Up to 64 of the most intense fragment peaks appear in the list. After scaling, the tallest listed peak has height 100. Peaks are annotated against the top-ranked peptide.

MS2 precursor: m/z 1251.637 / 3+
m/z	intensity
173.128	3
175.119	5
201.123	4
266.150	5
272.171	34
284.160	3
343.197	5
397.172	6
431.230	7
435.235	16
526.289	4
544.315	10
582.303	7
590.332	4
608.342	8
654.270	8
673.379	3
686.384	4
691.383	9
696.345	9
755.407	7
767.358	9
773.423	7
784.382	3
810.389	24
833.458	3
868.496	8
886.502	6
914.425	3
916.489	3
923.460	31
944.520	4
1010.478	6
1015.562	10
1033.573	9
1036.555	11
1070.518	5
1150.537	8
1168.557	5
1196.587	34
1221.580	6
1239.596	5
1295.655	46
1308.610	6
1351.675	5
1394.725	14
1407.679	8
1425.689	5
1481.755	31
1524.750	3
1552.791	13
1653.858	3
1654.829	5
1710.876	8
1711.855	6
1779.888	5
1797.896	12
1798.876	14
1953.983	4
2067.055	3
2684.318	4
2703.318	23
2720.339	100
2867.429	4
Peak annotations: y1 at 175.119, y2 at 272.171, y3 at 435.235, y4 at 582.303, y5 at 696.345, y6 at 810.389, y8 at 1036.555, y9 at 1196.587, y10 at 1295.655, y11 at 1394.725, y12 at 1481.755, y13 at 1552.791, y15 at 1710.876, y16 at 1797.896, y17 at 1953.983, y18 at 2067.055, y24 at 2720.339, b2 at 201.123, b4 at 343.197, b8 at 773.423, b9 at 886.502, b10 at 1033.573, y16-H2O at 1779.888, y24-NH3 at 2703.318, y24-H2O(2+) at 1351.675, y25-NH3(2+) at 1425.689, b7-H2O at 608.342, b8-H2O at 755.407, b9-H2O at 868.496, b10-H2O at 1015.562, a2 at 173.128, internal PSV-H2O at 266.150, internal PSV at 284.160, internal PPSD at 397.172, internal PSVF at 431.230, internal PSVFI at 544.315, internal PPSDEQ at 654.270, internal PSVFIF at 691.383
Sequences that fit: {"TVAAPSVFIFPPSDEQLK[Formyl]SGTASVVC[Carbamidomethyl]LLNNFYPR": 0.90}
Chemical formula: C171H262N42O51S; Cleavages seen: 21 of 33; Order taken from the database: T1-V2, P5-F8, P11-Q16, G20-T21

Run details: In terms of species, the sample is from Homo sapiens. Cleavage enzyme: trypsin.